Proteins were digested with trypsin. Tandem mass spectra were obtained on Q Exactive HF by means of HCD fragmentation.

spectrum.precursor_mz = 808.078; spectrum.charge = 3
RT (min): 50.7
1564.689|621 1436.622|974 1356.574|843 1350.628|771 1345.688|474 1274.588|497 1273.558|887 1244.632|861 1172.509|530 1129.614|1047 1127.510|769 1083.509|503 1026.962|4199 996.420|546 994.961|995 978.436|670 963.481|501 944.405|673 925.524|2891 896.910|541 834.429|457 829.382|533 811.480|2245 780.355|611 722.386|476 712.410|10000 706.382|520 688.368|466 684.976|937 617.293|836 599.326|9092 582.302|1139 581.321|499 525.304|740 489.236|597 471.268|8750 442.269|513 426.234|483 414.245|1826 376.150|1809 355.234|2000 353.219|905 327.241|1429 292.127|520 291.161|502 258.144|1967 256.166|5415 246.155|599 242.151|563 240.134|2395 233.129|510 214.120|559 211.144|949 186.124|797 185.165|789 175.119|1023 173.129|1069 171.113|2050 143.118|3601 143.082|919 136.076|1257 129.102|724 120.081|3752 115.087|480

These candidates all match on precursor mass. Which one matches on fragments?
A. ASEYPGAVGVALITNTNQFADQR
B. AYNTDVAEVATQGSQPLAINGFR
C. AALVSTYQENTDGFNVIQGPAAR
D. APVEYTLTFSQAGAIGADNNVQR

Candidate C, AALVSTYQENTDGFNVIQGPAAR.

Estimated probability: 90%
Fragment ions: 175.119 (y1), 246.155 (y2), 414.245 (y4), 471.268 (y5), 599.326 (y6), 712.410 (y7), 811.480 (y8), 925.524 (y9), 1129.614 (y11), 1244.632 (y12), 1345.688 (y13), 143.082 (b2), 256.166 (b3), 355.234 (b4), 442.269 (b5), 706.382 (b7), 834.429 (b8), 963.481 (b9), 1350.628 (b13), 582.302 (y6-NH3), 525.304 (b6-H2O), 688.368 (b7-H2O), 115.087 (a2), 327.241 (a4), 186.124 (int. NV-CO), 214.120 (int. NV), 240.134 (int. PAA), 242.151 (int. IQ), 292.127 (int. YQ), 120.081 (immonium F), 136.076 (immonium Y)
Likely also present: AVSLPYDIQYTDIDYM[Oxidation]EDKK, 3+, precursor 808.38. Ions: 171.113 (b2), 258.144 (b3), 829.382 (y6), 944.405 (y7), 1172.509 (y9), 1273.558 (y10), 1436.622 (y11), 1564.689 (y12)